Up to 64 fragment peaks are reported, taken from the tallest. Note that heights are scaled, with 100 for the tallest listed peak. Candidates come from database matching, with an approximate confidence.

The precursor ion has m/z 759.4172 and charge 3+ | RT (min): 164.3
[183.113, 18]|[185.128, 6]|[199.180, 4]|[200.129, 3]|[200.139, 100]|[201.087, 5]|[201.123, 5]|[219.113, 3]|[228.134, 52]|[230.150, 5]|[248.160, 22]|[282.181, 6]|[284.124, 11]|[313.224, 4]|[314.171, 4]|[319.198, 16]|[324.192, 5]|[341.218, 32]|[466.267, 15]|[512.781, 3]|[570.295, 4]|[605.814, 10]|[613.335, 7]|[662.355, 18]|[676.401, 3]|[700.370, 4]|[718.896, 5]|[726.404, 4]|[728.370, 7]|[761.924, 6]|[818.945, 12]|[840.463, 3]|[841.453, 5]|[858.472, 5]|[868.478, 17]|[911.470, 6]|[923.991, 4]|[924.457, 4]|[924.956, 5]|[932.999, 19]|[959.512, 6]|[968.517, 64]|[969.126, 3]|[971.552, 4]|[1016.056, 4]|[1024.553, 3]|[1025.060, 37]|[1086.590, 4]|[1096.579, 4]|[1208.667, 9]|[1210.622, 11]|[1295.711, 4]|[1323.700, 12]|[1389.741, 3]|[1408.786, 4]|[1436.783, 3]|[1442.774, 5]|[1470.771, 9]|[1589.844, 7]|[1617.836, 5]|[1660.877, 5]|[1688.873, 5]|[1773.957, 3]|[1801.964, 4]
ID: NLIAEVNASRPTAVNLFFATK - 0.99
Modified residues: none; Calculated mass: 2275.2325 Da; Explained intensity: 69%; Bonds covered: 13 of 20; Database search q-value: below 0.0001; Protein's organism: Chlorobaculum tepidum; Residues the ladder does not order: N1-L2, S9-R10, P11-V14, N15-L16, T20-K21
Peaks accounted for: 248.160 -> y2, 319.198 -> y3, 466.267 -> y4, 613.335 -> y5, 840.463 -> y7, 1208.667 -> y11, 726.404 -> y13²⁺, 761.924 -> y14²⁺, 818.945 -> y15²⁺, 868.478 -> y16²⁺, 932.999 -> y17²⁺, 968.517 -> y18²⁺, 1025.060 -> y19²⁺, 228.134 -> b2, 341.218 -> b3, 1436.783 -> b14, 718.896 -> b14²⁺, 230.150 -> y2-H2O, 923.991 -> y17-H2O²⁺, 959.512 -> y18-H2O²⁺, 1016.056 -> y19-H2O²⁺, 324.192 -> b3-NH3, 200.139 -> a2, 313.224 -> a3, 1408.786 -> a14, 185.128 -> IA internal, 201.087 -> AE internal, 219.113 -> FA internal, 314.171 -> IAE internal

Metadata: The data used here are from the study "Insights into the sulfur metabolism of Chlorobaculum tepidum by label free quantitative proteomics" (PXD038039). Sample: Chlorobaculum tepidum TLS. Conditions of this sample: material: whole cell lysate; time: 20 hours post incubation. Cleaved with trypsin. These are HCD spectra.